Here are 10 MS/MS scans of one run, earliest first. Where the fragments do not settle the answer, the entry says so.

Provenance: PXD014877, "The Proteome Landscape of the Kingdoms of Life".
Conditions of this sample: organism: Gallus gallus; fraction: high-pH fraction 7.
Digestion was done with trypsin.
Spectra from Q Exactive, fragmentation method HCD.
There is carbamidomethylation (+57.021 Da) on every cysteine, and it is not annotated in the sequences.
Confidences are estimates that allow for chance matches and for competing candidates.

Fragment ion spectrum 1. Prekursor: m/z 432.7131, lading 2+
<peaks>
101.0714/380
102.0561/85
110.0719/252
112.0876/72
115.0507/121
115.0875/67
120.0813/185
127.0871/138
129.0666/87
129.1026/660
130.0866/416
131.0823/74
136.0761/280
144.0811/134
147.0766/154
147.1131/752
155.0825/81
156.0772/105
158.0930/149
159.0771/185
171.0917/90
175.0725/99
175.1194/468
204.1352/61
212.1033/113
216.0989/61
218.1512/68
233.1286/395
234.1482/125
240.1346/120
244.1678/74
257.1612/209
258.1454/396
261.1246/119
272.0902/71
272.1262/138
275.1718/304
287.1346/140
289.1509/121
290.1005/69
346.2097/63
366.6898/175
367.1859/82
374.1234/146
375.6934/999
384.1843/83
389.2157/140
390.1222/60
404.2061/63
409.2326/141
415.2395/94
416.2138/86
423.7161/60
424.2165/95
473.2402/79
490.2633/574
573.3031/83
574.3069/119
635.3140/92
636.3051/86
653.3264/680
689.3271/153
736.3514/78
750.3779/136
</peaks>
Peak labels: 101.0714 -> immonium Q, 115.0507 -> b2+, 127.0871 -> internal GP-CO, 129.1026 -> y1-H2O+, 130.0866 -> y1-NH3+, 136.0761 -> immonium Y, 147.1131 -> y1+, 155.0825 -> internal GP, 212.1033 -> b3+, 216.0989 -> internal TN, 233.1286 -> internal PY-CO, 257.1612 -> y2-H2O+, 258.1454 -> y2-NH3+, 261.1246 -> internal PY, 275.1718 -> y2+, 366.6898 -> y6-H2O++, 375.6934 -> y6++, 389.2157 -> y3+, 404.2061 -> y7++, 473.2402 -> y4-NH3+, 490.2633 -> y4+, 635.3140 -> y5-H2O+, 636.3051 -> y5-NH3+, 653.3264 -> y5+, 750.3779 -> y6+
Proposed peptide: GGPYTNQK (0.98)
Molecular formula: C37H57N11O13 | Calculated monoisotopic mass: 863.4137 Da | Protein: ARF guanine nucleotide exchange factor 2 (ARFGEF2, A0A8V0ZYW9) | Order taken from the database: none

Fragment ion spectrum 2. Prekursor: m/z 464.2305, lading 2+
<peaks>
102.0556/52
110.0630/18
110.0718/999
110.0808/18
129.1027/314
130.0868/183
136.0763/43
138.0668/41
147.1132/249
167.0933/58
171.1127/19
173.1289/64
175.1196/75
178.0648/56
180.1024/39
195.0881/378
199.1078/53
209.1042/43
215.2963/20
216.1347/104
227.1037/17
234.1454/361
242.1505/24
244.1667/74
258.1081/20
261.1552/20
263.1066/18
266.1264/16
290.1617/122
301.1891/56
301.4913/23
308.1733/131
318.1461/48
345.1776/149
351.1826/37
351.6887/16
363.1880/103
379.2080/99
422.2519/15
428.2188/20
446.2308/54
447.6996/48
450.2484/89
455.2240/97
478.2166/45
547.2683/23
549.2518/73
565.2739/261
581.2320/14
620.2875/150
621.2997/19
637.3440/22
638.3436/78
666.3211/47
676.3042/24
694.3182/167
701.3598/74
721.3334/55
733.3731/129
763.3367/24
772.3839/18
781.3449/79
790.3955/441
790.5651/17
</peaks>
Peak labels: 102.0556 -> immonium E, 110.0718 -> immonium H, 129.1027 -> y1-H2O+, 130.0868 -> y1-NH3+, 147.1132 -> y1+, 216.1347 -> y2-H2O+, 234.1454 -> y2+, 242.1505 -> internal QI, 266.1264 -> b2+, 379.2080 -> b3+, 422.2519 -> a4+, 450.2484 -> b4+, 455.2240 -> parent-H2O++, 478.2166 -> y4+, 549.2518 -> y5+, 666.3211 -> a6+, 676.3042 -> b6-H2O+, 694.3182 -> b6+, 763.3367 -> b7-H2O+, 772.3839 -> y7-H2O+, 781.3449 -> b7+, 790.3955 -> y7+
Proposed peptide: HQIAEDSK (0.40); or HQIADESK (0.40); or something else (0.20)
These differ by one swap of neighbours.

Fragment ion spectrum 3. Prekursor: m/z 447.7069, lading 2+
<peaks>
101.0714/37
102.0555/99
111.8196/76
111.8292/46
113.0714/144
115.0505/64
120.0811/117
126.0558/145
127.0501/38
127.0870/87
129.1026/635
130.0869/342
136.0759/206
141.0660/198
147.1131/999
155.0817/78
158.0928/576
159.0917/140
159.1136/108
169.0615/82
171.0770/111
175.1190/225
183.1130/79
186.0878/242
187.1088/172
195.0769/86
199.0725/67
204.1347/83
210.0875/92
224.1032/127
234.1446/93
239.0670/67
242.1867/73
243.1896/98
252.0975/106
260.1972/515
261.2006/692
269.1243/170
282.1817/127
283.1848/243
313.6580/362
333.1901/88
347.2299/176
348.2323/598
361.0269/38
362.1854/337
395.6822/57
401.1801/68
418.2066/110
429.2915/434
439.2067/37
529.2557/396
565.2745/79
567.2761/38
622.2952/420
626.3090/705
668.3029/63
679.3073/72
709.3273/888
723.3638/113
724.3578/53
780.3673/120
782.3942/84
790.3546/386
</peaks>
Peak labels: 102.0555 -> immonium E, 120.0811 -> immonium F, 158.0928 -> a2+, 169.0615 -> b2-NH3+, 175.1190 -> y1+, 186.0878 -> b2+, 401.1801 -> y3-NH3+, 418.2066 -> y3+, 565.2745 -> y4+, 622.2952 -> y5+, 709.3273 -> y6+, 780.3673 -> y7+
Proposed peptide: NASGFNER (0.95)
Molecular formula: C36H55N13O14 | Calculated monoisotopic mass: 893.3991 Da | Order taken from the database: N6-E7

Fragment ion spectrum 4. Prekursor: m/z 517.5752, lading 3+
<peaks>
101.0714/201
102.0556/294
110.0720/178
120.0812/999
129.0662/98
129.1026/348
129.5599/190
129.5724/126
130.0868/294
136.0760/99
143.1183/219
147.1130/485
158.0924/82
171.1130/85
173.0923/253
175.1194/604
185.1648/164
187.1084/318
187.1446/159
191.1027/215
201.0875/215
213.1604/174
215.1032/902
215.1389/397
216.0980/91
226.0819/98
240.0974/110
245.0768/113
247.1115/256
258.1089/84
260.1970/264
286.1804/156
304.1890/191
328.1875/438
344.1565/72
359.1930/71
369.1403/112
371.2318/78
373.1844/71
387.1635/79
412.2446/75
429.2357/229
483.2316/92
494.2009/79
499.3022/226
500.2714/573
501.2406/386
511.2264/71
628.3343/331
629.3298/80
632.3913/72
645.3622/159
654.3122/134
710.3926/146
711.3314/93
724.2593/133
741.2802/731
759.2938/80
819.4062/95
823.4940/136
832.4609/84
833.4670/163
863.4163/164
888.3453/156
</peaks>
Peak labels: 101.0714 -> immonium Q, 102.0556 -> a1+, 120.0812 -> immonium F, 129.1026 -> y1-H2O+, 130.0868 -> y1-NH3+, 147.1130 -> y1+, 216.0980 -> a2+, 226.0819 -> b2-H2O+, 260.1970 -> y2+, 371.2318 -> y3-H2O+, 387.1635 -> internal RDD, 500.2714 -> y4-NH3+, 511.2264 -> b4-H2O+, 628.3343 -> y5-NH3+, 645.3622 -> y5+, 654.3122 -> y10++, 711.3314 -> y11++, 741.2802 -> b6-H2O+, 759.2938 -> b6+, 888.3453 -> b7-H2O+
Proposed peptide: ENERDDFQQEIK (0.95)
Molecular formula: C64H99N19O26 | Calculated monoisotopic mass: 1549.7009 Da | Protein: Pericentrin (PCNT, A0A8V0YQC6) | Order taken from the database: E3-D6, Q8-E10

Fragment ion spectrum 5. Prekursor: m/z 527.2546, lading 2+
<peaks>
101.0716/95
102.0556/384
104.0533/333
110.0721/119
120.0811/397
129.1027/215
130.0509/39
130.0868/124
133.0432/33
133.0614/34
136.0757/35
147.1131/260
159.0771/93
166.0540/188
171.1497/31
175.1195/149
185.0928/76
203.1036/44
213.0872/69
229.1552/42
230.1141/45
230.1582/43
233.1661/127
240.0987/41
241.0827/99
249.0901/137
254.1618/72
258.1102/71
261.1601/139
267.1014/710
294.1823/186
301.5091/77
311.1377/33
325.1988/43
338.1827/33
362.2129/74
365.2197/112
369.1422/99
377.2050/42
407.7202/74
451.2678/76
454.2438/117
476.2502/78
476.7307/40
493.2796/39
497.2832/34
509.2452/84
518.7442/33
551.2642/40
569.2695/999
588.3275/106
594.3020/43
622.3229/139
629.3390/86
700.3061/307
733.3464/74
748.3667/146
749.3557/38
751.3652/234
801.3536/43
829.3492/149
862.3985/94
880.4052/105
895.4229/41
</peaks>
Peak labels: 110.0721 -> immonium H, 120.0811 -> immonium F, 133.0432 -> immonium C(cam), 136.0757 -> immonium Y, 159.0771 -> b2+, 175.1195 -> y1+, 338.1827 -> y2+, 451.2678 -> y3+, 476.7307 -> y7++, 518.7442 -> parent-NH3++, 588.3275 -> y4+, 895.4229 -> y6+
Proposed peptide: TGFCHLYR (0.90)
Molecular formula: C47H68N14O12S | Calculated monoisotopic mass: 1052.4862 Da | Order taken from the database: F3-C4
Probable co-eluting peptide: RPAEDMEEEQAFK/3 at m/z 527.24, with 147.1131 -> y1+, 254.1618 -> b2+, 294.1823 -> y2+, 325.1988 -> b3+, 365.2197 -> y3+, 454.2438 -> b4+, 493.2796 -> y4+, 569.2695 -> b5+, 622.3229 -> y5+, 700.3061 -> b6+, 751.3652 -> y6+, 829.3492 -> b7+, 880.4052 -> y7+

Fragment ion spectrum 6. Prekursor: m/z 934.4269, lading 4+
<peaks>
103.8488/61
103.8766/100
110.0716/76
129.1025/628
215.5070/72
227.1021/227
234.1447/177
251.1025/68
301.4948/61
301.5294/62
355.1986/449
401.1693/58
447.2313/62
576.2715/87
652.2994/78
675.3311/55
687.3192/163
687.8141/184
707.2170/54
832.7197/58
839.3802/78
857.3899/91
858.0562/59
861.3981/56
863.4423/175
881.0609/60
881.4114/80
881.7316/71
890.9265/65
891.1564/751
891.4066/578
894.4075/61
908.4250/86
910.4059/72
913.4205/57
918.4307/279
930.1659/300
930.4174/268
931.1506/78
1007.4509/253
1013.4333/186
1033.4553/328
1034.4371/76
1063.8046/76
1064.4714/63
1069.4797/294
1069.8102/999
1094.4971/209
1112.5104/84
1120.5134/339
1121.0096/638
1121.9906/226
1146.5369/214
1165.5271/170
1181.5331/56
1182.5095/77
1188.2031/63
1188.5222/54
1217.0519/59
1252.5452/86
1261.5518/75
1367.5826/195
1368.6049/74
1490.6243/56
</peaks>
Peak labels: nothing assigned
Proposed peptide: none found

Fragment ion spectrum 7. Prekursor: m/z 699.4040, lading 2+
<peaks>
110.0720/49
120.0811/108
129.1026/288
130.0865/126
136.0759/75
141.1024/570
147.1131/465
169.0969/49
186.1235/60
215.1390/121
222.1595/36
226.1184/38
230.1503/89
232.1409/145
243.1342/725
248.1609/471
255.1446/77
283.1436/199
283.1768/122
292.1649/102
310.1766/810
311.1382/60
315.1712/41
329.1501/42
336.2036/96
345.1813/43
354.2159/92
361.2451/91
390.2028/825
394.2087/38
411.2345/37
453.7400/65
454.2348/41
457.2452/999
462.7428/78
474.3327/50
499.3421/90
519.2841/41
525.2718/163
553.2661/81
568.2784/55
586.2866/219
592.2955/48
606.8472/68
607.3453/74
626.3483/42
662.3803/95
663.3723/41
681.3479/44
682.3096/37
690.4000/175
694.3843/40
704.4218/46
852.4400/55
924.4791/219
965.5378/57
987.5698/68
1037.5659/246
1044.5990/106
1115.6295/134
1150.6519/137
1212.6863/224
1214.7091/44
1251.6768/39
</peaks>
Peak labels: nothing assigned
Proposed peptide: unidentified

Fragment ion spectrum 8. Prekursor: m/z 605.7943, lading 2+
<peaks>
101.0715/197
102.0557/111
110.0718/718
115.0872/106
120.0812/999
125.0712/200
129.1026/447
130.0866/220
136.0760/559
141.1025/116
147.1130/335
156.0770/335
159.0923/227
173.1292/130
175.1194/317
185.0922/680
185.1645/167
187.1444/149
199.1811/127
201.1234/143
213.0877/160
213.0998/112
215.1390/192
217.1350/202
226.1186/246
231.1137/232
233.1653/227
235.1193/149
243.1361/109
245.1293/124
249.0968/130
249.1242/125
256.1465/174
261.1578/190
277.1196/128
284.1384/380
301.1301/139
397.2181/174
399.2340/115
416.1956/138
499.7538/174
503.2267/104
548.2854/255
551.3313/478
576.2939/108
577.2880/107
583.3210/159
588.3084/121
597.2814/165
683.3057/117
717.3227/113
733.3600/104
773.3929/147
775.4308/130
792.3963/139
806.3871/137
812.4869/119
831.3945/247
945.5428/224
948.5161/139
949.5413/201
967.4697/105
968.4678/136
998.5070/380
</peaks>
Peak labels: nothing assigned
Proposed peptide: unknown

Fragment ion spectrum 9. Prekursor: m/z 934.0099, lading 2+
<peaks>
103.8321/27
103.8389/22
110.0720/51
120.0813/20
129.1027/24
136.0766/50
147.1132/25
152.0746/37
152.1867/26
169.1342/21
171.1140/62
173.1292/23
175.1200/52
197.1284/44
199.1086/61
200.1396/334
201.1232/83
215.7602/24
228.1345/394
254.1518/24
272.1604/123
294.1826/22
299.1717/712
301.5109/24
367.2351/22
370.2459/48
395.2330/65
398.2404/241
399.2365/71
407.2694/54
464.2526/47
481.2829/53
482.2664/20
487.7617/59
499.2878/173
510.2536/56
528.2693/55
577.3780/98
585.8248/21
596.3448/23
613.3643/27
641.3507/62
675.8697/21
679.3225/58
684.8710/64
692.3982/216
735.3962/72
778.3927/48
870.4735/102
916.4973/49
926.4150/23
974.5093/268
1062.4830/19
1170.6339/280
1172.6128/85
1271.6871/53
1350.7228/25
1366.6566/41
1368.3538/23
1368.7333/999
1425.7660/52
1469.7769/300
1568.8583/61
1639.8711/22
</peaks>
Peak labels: nothing assigned
Proposed peptide: no peptide assigned

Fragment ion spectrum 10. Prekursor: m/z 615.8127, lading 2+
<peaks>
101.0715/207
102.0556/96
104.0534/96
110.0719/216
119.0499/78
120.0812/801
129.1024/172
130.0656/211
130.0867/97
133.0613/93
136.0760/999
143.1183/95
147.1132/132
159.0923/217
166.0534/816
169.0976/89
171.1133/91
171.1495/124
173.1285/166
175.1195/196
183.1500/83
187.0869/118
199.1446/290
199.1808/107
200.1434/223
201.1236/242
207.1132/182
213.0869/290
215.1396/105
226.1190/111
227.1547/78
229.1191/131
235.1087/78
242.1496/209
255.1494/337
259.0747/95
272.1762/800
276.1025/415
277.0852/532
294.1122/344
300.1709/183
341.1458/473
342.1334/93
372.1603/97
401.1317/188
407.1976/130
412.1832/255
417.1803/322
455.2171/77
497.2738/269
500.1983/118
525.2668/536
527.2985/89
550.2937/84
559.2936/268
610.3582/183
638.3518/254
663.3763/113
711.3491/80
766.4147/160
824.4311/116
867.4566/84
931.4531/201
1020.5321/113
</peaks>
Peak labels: nothing assigned
Proposed peptide: none found